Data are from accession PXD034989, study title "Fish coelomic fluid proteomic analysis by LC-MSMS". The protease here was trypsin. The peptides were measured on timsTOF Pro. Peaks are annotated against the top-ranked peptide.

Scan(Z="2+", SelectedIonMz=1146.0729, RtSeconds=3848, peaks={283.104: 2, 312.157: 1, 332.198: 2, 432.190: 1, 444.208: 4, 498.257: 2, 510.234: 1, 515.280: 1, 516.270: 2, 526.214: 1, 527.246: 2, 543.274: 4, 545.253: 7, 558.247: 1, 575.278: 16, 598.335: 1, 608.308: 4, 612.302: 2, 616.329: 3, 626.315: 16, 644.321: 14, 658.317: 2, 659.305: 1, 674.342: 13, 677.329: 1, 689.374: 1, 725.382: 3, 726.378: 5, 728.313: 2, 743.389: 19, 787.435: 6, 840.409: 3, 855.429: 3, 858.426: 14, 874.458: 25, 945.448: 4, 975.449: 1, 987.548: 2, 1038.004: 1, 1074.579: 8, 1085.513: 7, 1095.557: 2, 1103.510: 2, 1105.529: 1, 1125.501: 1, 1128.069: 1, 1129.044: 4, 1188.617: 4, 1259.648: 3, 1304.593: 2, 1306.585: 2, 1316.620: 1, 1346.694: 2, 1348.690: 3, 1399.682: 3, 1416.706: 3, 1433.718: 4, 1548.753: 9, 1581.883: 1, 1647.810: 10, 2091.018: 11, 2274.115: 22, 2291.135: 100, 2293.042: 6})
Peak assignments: 332.198 (y3), 575.278 (y5), 674.342 (y6), 787.435 (y7), 874.458 (y8), 987.548 (y9), 1074.579 (y10), 1188.617 (y11), 1259.648 (y12), 1346.694 (y13), 1433.718 (y14), 1548.753 (y15), 1647.810 (y16), 2091.018 (y20), 1095.557 (y21++), 444.208 (b4), 545.253 (b5), 644.321 (b6), 743.389 (b7), 858.426 (b8), 945.448 (b9), 1103.510 (b11), 1304.593 (b13), 558.247 (y5-NH3), 1416.706 (y14-NH3), 312.157 (b3-NH3), 527.246 (b5-H2O), 626.315 (b6-H2O), 725.382 (b7-H2O), 726.378 (b7-NH3), 840.409 (b8-H2O), 1085.513 (b11-H2O), 1399.682 (b14-H2O), 616.329 (a6), 2291.135 (precursor)
Proposed sequence: TVQDTVVDSSANSISLVNEANK [very high, 99%]
Theoretical neutral mass: 2290.1288 Da; Precursor error: +1.0 ppm; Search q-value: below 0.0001; Protein match: Thyroxine-binding globulin (LOC116057271, A0A8D0DH66); Protein positions: 45-66; Observed mass: 2290.131 Da; Order not fixed by the main ion series: Q3-D4, N18-E19, A20-K22